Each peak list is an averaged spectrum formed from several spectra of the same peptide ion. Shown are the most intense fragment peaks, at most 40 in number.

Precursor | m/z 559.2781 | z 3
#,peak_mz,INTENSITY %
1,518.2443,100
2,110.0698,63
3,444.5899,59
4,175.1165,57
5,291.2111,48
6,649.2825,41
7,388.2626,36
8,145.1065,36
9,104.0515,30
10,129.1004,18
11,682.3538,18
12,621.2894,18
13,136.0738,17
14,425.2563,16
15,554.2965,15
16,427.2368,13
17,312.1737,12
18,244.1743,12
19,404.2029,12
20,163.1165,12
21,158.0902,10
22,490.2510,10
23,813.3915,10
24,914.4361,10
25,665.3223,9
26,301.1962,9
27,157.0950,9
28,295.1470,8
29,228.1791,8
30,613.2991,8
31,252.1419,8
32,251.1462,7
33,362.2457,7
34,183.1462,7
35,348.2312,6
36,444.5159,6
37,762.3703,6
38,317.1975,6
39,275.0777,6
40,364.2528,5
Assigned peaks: y1 175.1165, y2 312.1737, y3 425.2563, y4 554.2965, y5 682.3538, y6 813.3915, y7 914.4361, b1 244.1743, b2 404.2029, b3 518.2443, b4 649.2825, b5 762.3703, y1-NH3 158.0902, y2-NH3 295.1470, y5-NH3 665.3223, a3 490.2510, a4 621.2894, int. LH 251.1462, int. C(cam)N 275.0777, M immonium 104.0515, H immonium 110.0698, tag ion 145.1065
First choice: (itraq4)-VC(cam)NMLTMQELHR
Match confidence: 0.99
Formula: C66[13C]3H118N21[15N]O20S3
Calculated monoisotopic mass: 1674.8126 Da
Share of listed intensity explained: 64%
Cleavages seen: 11 of 11
Protein's organism: Arabidopsis thaliana
Residues whose order the peaks leave open: none

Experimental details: The sample was taken from Arabidopsis thaliana. Fragmentation method: HCD.